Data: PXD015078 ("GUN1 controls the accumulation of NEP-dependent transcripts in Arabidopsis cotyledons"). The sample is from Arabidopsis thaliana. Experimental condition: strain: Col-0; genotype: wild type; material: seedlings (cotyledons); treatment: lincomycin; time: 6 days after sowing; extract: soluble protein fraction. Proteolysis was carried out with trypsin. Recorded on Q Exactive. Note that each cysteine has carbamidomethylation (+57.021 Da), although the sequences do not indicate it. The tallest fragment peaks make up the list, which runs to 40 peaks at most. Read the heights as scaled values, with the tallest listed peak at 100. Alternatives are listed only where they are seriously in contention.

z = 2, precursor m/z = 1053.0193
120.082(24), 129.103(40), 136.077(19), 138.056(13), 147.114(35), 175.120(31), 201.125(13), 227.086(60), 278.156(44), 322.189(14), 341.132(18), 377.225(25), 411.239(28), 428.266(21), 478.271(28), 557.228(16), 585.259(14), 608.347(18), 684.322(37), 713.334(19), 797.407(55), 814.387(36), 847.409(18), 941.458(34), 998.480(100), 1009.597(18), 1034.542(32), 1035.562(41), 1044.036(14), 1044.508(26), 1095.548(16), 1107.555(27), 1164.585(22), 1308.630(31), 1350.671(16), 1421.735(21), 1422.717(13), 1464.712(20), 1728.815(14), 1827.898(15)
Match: none found